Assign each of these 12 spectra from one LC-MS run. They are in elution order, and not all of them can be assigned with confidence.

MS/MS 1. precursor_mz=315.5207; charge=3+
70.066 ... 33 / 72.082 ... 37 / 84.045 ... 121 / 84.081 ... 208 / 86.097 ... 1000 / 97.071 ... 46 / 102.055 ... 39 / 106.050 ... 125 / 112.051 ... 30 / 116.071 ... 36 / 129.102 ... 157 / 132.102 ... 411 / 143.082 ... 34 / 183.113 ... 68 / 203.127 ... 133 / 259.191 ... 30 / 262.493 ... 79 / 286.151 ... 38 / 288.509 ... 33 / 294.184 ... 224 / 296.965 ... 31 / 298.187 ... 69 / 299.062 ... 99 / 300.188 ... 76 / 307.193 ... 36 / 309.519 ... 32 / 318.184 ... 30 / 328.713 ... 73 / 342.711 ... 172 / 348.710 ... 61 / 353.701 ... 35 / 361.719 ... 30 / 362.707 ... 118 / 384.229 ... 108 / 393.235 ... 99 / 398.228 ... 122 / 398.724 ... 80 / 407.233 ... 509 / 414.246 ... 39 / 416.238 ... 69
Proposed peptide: REKKAAEL (confidence 0.80)
Ion assignments:
mz,ion
84.05,imm E-H2O
84.08,imm K-NH3
86.10,imm L/I
102.06,imm E
132.10,y1
143.08,int(AA)
286.15,b2
298.19,b5-H2O++
307.19,b5++
309.52,precursor-H2O+++
342.71,b6++
398.23,b7-H2O++
407.23,b7++
414.25,b3

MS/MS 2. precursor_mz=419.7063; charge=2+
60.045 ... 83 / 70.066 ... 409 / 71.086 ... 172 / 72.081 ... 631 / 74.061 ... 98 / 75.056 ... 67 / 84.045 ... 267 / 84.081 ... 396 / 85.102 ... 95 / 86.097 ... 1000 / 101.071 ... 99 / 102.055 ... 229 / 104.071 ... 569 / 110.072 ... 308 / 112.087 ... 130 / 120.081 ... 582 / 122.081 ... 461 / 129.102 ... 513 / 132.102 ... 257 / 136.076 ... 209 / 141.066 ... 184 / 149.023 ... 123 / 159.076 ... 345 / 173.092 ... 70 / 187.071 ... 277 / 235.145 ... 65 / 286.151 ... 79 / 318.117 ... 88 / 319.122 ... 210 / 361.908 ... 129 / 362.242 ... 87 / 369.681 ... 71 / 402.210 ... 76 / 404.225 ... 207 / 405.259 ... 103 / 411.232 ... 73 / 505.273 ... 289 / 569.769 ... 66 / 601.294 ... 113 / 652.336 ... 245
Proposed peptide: GEFTSARA (confidence 0.70)
Ion assignments:
mz,ion
60.05,imm S
74.06,imm T
84.05,imm E-H2O
102.06,imm E
112.09,imm R-NH3
120.08,imm F
159.08,a2
187.07,b2
404.23,y4
505.27,y5
652.34,y6

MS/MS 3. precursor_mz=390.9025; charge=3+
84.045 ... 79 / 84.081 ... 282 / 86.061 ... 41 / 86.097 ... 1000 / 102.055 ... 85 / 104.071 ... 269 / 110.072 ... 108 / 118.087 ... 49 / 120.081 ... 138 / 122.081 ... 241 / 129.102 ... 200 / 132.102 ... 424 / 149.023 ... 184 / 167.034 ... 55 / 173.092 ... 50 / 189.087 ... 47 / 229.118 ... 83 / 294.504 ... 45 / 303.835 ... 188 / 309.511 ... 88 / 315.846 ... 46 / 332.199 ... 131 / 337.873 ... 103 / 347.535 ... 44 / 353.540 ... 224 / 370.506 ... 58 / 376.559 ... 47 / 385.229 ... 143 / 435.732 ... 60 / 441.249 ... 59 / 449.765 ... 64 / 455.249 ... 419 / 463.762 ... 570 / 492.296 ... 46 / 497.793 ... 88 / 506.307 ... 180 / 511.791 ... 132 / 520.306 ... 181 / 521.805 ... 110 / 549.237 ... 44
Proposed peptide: unassigned

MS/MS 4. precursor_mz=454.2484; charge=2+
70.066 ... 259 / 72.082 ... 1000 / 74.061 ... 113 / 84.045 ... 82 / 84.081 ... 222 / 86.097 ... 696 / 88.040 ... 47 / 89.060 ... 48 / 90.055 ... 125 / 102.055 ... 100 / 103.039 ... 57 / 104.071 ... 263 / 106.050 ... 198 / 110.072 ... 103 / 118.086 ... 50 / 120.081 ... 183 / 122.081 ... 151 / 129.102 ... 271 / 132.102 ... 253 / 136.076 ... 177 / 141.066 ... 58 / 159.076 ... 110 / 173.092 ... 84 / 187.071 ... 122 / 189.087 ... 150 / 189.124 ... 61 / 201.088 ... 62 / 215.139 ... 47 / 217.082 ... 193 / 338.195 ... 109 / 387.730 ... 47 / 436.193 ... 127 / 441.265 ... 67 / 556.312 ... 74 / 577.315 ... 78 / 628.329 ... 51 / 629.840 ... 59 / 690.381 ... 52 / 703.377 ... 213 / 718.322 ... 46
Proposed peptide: GEIKQFVS (confidence 0.70)
Ion assignments:
mz,ion
72.08,imm V
84.05,imm E-H2O
84.08,imm K-NH3
86.10,imm L/I
88.04,y1-H2O
102.06,imm E
106.05,y1
120.08,imm F
159.08,a2
187.07,b2
556.31,b5
703.38,b6

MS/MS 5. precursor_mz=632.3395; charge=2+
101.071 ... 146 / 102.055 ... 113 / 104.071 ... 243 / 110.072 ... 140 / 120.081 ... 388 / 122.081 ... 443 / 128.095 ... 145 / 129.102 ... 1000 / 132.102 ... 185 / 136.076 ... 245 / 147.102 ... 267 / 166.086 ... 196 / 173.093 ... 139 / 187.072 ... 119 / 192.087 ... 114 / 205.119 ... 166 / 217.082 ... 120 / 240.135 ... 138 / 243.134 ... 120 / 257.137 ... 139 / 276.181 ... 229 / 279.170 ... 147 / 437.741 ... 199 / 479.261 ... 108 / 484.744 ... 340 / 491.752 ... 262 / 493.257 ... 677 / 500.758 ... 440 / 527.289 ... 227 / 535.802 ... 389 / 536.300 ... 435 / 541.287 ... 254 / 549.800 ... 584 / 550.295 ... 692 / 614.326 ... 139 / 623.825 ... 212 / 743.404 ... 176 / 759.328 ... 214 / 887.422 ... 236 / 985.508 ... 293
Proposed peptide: KERTLDNQLF (confidence 0.80)
Ion assignments:
mz,ion
101.07,imm Q
102.06,imm E
120.08,imm F
166.09,y1
240.14,b2-H2O
279.17,y2
484.74,b8-NH3++
493.26,b8++
541.29,b9-NH3++
549.80,b9++
623.83,precursor-NH3++
743.40,b6
985.51,b8

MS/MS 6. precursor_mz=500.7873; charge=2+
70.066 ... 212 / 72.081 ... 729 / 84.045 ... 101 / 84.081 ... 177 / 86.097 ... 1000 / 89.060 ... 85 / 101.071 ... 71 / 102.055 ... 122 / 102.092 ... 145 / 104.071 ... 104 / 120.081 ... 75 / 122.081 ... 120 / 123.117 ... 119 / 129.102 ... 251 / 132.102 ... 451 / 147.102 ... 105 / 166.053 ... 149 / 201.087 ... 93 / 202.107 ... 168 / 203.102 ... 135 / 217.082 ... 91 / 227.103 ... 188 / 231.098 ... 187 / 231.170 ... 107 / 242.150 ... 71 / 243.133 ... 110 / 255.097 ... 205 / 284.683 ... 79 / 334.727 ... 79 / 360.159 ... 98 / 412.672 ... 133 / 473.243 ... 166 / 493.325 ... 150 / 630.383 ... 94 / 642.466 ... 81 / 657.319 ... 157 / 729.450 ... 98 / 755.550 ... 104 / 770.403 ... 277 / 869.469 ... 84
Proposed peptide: not identified

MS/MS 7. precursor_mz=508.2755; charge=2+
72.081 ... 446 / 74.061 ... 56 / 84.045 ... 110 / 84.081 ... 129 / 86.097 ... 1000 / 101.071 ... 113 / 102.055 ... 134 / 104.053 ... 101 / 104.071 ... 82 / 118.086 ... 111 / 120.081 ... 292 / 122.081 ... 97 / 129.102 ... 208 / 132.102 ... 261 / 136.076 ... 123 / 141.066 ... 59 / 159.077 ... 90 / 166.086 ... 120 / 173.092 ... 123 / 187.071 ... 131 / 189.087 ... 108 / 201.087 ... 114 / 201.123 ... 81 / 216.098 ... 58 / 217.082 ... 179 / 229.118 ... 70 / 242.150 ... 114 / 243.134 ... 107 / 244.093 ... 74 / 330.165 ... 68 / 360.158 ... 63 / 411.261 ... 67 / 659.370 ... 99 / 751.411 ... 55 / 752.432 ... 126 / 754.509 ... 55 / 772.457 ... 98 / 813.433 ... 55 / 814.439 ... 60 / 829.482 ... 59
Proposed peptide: unidentified

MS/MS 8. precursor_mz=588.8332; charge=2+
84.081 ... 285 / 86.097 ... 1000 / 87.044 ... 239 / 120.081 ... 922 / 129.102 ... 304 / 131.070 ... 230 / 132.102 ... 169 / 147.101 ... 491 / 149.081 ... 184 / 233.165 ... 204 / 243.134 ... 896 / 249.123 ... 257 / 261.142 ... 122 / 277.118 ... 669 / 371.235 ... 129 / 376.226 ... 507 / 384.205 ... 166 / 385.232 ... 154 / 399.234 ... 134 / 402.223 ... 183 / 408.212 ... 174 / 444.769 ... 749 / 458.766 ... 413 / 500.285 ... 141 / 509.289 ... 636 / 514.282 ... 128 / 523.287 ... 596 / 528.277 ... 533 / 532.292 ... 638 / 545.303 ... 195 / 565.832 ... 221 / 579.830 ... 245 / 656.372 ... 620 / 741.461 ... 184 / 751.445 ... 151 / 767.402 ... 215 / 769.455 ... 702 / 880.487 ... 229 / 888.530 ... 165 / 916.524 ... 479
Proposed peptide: LEREKLLEF (confidence 0.95)
Matched intensity: 64%; Bond coverage: 6 of 8
Ion assignments:
mz,ion
84.08,imm K-NH3
86.10,imm L/I
120.08,imm F
243.13,b2
277.12,y2-H2O
376.23,b6-H2O++
385.23,b6++
399.23,b3
408.21,y3
458.77,y7-H2O++
500.29,a4
523.29,y8-H2O++
528.28,b4
532.29,y8++
579.83,precursor-H2O++
656.37,b5
741.46,a6
751.45,b6-H2O
769.46,b6
916.52,y7-H2O

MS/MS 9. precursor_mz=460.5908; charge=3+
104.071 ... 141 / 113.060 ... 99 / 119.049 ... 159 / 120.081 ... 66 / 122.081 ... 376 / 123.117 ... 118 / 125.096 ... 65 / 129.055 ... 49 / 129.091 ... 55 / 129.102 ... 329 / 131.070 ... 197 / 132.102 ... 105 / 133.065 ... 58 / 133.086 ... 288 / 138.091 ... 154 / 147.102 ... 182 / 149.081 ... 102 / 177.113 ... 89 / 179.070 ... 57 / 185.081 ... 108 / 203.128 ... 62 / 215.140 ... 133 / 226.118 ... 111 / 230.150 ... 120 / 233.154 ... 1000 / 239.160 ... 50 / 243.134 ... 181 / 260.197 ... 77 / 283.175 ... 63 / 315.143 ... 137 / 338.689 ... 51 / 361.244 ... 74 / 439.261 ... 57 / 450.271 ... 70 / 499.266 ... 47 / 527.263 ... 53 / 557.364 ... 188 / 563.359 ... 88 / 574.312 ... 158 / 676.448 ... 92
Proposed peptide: unknown

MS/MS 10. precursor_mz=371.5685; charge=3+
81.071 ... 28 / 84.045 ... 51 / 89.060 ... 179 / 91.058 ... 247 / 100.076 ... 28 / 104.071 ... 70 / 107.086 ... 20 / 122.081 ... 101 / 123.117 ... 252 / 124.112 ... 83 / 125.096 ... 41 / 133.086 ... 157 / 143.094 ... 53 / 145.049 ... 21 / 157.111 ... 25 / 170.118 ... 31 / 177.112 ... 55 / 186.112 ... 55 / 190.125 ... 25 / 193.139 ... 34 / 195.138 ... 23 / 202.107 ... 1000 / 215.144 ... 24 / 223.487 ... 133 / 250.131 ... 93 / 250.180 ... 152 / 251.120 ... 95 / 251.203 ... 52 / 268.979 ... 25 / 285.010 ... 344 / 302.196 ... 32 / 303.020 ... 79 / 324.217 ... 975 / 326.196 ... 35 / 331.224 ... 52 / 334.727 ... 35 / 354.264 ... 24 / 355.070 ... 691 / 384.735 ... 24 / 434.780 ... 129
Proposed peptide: none found

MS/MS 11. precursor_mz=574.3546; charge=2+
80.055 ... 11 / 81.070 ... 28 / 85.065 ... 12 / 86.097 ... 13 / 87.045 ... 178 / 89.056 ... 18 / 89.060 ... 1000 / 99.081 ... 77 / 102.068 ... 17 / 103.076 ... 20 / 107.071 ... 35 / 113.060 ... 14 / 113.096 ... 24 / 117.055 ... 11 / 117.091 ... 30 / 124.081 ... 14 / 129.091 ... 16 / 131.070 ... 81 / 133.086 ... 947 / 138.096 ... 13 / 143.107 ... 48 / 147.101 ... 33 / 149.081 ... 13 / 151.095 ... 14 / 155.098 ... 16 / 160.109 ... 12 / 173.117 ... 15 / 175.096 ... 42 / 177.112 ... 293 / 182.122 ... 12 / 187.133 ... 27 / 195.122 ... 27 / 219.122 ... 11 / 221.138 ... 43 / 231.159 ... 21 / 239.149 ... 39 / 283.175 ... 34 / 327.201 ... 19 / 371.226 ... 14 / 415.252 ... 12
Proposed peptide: unknown

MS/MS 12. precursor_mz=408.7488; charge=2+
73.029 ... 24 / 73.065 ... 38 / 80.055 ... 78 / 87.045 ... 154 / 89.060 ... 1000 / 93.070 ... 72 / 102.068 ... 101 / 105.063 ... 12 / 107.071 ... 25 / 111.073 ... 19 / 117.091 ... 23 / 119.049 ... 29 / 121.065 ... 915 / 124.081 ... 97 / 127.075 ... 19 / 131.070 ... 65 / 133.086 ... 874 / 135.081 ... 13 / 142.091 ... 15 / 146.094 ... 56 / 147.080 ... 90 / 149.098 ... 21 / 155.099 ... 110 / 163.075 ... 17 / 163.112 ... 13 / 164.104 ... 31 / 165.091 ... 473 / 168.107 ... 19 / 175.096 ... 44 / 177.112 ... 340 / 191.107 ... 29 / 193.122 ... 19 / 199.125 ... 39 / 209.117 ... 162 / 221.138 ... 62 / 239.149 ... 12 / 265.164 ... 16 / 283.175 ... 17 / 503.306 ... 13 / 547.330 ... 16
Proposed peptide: unknown

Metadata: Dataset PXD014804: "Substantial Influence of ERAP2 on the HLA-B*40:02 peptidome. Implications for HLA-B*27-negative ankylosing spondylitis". Taxonomy: Homo sapiens. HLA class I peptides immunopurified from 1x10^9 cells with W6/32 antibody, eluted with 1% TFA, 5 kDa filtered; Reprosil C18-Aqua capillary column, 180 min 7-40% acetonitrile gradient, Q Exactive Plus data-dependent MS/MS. Experimental condition: strain: HMy2.C1R transfected with HLA-B*40:02; material: B lymphoblastoid cells; extract: HLA class I-bound peptides (W6/32 immunoaffinity, acid elution). The peptides under study were measured in the absence of a protease digestion step. MS/MS fragmentation: HCD.